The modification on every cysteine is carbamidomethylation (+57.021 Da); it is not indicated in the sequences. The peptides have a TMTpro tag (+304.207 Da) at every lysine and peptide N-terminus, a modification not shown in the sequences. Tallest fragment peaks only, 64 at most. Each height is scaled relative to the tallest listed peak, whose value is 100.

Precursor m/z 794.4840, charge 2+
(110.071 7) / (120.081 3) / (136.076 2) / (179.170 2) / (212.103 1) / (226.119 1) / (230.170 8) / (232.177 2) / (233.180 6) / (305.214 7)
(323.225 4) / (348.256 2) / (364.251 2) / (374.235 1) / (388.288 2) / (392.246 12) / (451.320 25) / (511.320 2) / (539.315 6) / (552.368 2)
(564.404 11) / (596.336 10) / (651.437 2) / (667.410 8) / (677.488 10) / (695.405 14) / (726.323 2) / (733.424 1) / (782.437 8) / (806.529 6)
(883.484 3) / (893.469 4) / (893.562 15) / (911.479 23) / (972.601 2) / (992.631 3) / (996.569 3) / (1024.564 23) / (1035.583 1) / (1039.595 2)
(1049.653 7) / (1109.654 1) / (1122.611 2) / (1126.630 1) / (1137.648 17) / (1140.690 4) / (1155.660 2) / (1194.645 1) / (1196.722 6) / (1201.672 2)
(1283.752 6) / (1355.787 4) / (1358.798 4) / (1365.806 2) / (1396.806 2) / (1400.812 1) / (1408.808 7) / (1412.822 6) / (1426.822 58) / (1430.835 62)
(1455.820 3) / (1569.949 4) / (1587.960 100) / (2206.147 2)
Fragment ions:
imm. F 120.081
cleaved tag 305.214
a1 364.251
b1 392.246
y1 451.320
a2 511.320
b2 539.315
y2 564.404
b3 596.336
a4 667.410
y3 677.488
b4 695.405
b5 782.437
y4 806.529
a6 883.484
b6-18 893.469
y5 893.562
b6 911.479
y6 992.631
a7 996.569
b7 1024.564
y7 1049.653
a8 1109.654
b8 1137.648
y8 1196.722
parent 1587.960
Suggested sequence: SFGVSELLK [almost certain]
Mods: only the fixed ones | Formula: C61[13C]14H124N12[15N]4O20 | Calculated mass: 1586.9529 Da | Error: +0.4 ppm | Backbone bonds with an ion: 8 of 8 | From protein: Protein kinase C gamma type (Prkcg, P63319) | Residues: 260-268 | Peptide ends: one end was not made by the enzyme

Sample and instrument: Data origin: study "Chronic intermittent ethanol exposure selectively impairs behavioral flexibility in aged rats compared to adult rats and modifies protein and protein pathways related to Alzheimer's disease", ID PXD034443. Species: Rattus norvegicus. Sample details: material: hippocampus; time: aged (70 weeks old at start); tmt mix: ethanol gavage and water gavage rats; fraction: 12. Proteolysis: trypsin. Spectrometer: Q Exactive HF.